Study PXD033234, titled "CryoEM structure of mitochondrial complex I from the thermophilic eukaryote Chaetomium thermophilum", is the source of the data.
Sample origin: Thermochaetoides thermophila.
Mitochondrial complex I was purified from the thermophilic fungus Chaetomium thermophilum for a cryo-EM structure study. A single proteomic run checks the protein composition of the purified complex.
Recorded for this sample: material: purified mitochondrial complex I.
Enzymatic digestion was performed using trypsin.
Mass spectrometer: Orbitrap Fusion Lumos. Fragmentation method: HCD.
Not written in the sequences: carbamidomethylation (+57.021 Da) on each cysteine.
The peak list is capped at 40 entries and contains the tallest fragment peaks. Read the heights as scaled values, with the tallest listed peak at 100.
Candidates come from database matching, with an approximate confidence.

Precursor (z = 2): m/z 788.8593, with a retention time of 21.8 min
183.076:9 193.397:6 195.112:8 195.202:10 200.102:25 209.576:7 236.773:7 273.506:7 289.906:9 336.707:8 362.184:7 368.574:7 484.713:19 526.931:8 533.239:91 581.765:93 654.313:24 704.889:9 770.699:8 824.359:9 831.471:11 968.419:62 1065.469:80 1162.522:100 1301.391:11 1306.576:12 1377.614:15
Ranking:
* AQAGSPPPGCPMHNR: probable
Modifications: only the fixed ones
Elemental formula: C64H101N23O20S2
Theoretical neutral mass: 1575.7035 Da
Intensity explained: 81%
From protein: Holocytochrome c-type synthase (CTHT_0046440, G0S9M6)
Species: Chaetomium thermophilum
Measured neutral mass: 1575.704 Da
Interpreted peaks:
183.076 9 b2-NH3
193.397 6 ?
195.112 8 PP internal
195.202 10 ?
200.102 25 b2
209.576 7 ?
236.773 7 ?
273.506 7 ?
289.906 9 ?
336.707 8 ?
362.184 7 ?
368.574 7 ?
484.713 19 y8²⁺
526.931 8 ?
533.239 91 y9²⁺
581.765 93 y10²⁺
654.313 24 y5
704.889 9 ?
770.699 8 ?
824.359 9 ?
831.471 11 ?
968.419 62 y8
1065.469 80 y9
1162.522 100 y10
1301.391 11 ?
1306.576 12 y12
1377.614 15 y13